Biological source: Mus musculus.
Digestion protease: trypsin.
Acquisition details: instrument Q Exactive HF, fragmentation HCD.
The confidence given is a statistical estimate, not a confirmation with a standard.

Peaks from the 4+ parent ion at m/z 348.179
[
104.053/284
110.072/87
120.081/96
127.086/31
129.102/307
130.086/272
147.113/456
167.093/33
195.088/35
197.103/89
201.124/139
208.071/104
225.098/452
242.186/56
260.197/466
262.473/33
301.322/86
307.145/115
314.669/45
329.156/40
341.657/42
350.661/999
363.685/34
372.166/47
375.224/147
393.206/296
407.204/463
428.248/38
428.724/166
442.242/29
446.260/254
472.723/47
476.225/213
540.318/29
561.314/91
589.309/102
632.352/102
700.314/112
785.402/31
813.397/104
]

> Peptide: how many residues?
12 residues long.

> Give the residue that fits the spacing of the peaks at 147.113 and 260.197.
Spacing 113.084 -> leucine or isoleucine (L/I), residue mass 113.084.

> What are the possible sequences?
SHFGRDLMADLK
ID confidence: firm
Next best: none found

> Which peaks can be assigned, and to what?
104.05 immonium M
110.07 immonium H
120.08 immonium F
129.10 y_1-H2O
130.09 y_1-NH3
147.11 y_1
197.10 a_2
225.10 b_2
242.19 y_2-H2O
260.20 y_2
329.16 int(GRD)
341.66 b_6-H2O^2+
350.66 b_6^2+
372.17 b_3
375.22 y_3
407.20 b_7^2+
428.25 y_4-H2O
442.24 int(GRDL)
446.26 y_4
472.72 b_8^2+
476.23 int(FGRD)
700.31 b_6
785.40 a_7
813.40 b_7

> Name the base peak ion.
The identity of the m/z 350.661 peak is b_6^2+: the first 6 residues (SHFGRD), charge 2+.

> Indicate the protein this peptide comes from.
Annexin A6 (Anxa6, P14824), residues 407 to 418; the same sequence is also encoded elsewhere (other genes: 1).

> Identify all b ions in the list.
b2, b3, b6, b7 and b8.

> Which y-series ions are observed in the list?
y1, y2, y3 and y4.